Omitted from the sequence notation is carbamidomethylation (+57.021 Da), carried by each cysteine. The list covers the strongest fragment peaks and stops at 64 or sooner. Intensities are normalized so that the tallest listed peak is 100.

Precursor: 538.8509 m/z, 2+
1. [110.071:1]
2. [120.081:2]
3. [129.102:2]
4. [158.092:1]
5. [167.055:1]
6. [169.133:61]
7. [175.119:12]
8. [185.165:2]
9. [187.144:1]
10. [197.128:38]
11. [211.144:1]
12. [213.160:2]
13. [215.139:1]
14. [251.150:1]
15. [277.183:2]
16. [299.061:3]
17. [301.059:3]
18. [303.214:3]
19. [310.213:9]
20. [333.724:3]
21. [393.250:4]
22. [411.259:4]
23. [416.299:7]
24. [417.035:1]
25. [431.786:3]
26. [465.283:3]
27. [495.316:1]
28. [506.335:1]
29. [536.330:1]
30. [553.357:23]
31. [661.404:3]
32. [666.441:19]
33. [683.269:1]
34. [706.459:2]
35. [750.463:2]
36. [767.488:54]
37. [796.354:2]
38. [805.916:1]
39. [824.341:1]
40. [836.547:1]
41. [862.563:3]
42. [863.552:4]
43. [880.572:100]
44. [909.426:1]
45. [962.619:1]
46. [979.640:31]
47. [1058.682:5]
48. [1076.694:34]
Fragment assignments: 175.119 = y1 +R, 303.214 = y2 +K, 416.299 = y3 +L, 553.357 = y4 +H, 277.183 = y4++, 666.441 = y5 +L, 333.724 = y5++, 767.488 = y6 +T, 880.572 = y7 +L, 979.640 = y8 +V, 197.128 = b2 +PV, 310.213 = b3 +L, 411.259 = b4 +T, 661.404 = b6 +LH, 158.092 = y1-NH3, 536.330 = y4-NH3, 750.463 = y6-NH3, 862.563 = y7-H2O, 863.552 = y7-NH3, 431.786 = y7-H2O++, 962.619 = y8-NH3, 393.250 = b4-H2O, 506.335 = b5-H2O, 169.133 = a2, 1076.694 = prec, 185.165 = VL-CO internal, 187.144 = LT-CO internal, 213.160 = VL internal, 215.139 = LT internal, 251.150 = LH internal, 465.283 = LTLH internal, 110.071 = immonium H
Peptide call: PVLTLHLKR 99%
Monoisotopic mass: 1075.6866 Da; Error: +0.6 ppm; Protein match: Ubiquitin carboxyl-terminal hydrolase 16 (USP16, Q9Y5T5); Position in protein: 691-699; Species: Homo sapiens; Neutral mass: 1075.687 Da; Specificity: one end was not made by the enzyme; Order not fixed by the main ion series: none

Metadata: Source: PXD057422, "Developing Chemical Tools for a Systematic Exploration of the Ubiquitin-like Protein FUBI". The sample was prepared from Homo sapiens. Conditions of this sample: strain: HEK293T; material: cell lysate pulldown; extract: neutravidin affinity pulldown. Proteins were subjected to digestion with trypsin. Source instrument: Orbitrap Exploris 480. Where isotope peaks gave a fragment's charge, it was converted to its singly charged m/z.